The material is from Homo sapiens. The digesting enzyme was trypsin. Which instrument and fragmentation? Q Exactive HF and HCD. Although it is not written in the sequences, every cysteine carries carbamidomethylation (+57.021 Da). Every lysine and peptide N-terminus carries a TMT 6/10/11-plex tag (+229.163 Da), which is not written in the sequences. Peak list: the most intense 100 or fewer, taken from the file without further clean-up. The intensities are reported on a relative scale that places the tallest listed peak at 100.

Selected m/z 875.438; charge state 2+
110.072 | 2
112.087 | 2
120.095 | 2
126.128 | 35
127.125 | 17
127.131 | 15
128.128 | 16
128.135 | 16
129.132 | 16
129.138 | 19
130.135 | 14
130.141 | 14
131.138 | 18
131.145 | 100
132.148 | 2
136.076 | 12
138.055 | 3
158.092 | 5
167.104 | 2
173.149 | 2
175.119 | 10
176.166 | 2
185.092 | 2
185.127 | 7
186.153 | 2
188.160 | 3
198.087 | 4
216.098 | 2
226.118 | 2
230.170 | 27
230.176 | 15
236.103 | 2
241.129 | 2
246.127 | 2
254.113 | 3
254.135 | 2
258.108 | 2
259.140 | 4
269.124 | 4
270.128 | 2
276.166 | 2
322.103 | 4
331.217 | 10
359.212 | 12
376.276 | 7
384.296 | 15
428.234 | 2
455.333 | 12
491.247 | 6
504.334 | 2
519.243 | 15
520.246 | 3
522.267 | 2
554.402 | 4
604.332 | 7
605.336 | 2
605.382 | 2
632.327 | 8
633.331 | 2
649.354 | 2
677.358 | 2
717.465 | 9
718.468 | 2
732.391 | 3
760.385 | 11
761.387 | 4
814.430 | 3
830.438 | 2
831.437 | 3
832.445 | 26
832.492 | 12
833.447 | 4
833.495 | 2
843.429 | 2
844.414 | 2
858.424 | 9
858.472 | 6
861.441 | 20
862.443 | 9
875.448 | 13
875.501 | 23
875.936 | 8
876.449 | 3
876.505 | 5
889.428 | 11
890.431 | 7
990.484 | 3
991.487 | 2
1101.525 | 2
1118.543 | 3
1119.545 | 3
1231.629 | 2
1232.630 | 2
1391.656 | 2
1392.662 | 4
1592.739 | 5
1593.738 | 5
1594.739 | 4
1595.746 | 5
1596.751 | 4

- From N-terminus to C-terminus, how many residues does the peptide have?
  Number of residues: 13.

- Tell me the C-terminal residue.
  Arginine (R).

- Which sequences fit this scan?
  - ECIQEPSSVSQTR: 99%

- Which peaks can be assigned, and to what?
  131.145 [reporter ion]; 126.128 [reporter ion]; 230.170 [cleaved tag]; 861.441 [y8]; 129.138 [reporter ion]; 131.138 [reporter ion]; 127.125 [reporter ion]; 128.135 [reporter ion]; 129.132 [reporter ion]; 128.128 [reporter ion]; 127.131 [reporter ion]; 519.243 [b2]; 130.141 [reporter ion]; 130.135 [reporter ion]; 359.212 [b1]; 889.428 [b5]; 760.385 [b4]; 175.119 [y1]; 331.217 [a1]; 862.443 [y8 13C]; 632.327 [b3]; 890.431 [b5 13C]; 604.332 [a3]; 491.247 [a2]; 158.092 [y1-NH3]; 259.140 [y2-NH3]; 761.387 [b4 13C]; 520.246 [b2 13C]; 990.484 [y9]; 1118.543 [y10]; 1119.545 [y10 13C]; 732.391 [a4]; 1232.630 [y11 13C]; 1231.629 [y11]; 843.429 [y8-H2O]; 633.331 [b3 13C]; 991.487 [y9 13C]; 276.166 [y2]; 1391.656 [y12]; 677.358 [y6]; 844.414 [y8-NH3]; 132.148 [reporter ion 13C]; 605.336 [a3 13C]; 1101.525 [y10-NH3]; 112.087 [imm(R-NH3)]